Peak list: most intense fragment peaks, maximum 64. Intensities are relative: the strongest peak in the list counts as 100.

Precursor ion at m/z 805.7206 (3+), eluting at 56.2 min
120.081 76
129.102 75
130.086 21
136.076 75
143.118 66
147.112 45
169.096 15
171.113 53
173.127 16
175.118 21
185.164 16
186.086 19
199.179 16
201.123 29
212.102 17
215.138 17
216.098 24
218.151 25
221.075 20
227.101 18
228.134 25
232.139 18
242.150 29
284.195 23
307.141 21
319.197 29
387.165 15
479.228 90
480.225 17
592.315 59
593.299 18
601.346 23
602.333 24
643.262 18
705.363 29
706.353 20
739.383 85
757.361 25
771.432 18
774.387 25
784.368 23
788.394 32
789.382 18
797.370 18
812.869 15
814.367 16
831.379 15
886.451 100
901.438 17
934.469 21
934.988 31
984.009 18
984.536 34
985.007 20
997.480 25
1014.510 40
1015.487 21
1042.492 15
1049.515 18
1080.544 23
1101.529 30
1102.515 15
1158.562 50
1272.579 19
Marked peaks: y1 +K 147.112; y2 +A 218.151; y3 +T 319.197; y4 +C[+57.0215] 479.228; y5 +I 592.315; y6 +F 739.383; y7 +F 886.451; y8 +Q 1014.510; y9 +S 1101.529; y10 +G 1158.562; b2 +GI 171.113; b3 +L 284.195; b8 774.387; b11 +GPN 1042.492; y1-H2O 129.102; y1-NH3 130.086; y2-NH3 201.123; y8-NH3 997.480; y14-NH3 2+ 784.368; y15-NH3 2+ 812.869; b8-NH3 757.361; b9-NH3 814.367; a2 143.118; int. AN 186.086; int. PN 212.102; int. NT 216.098; int. NTNG 387.165; imm(F) 120.081
Rank 1: GILSM[+15.9949]ANAGPNTNGSQFFIC[+57.0215]TAK (0.99)
Modified residues: oxidation on M5 and carbamidomethylation on C20
Calculated monoisotopic mass: 2414.1359 Da
Precursor error: +1.7 ppm
Intensity explained: 58%
Backbone bonds with an ion: 14 of 22
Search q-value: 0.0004
Measured neutral mass: 2414.140 Da
Residues whose order the peaks leave open: G1-I2, S4-A8, G9-N11, T12-N13

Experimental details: Peptides were generated by digestion with trypsin. Peptides were fragmented with HCD.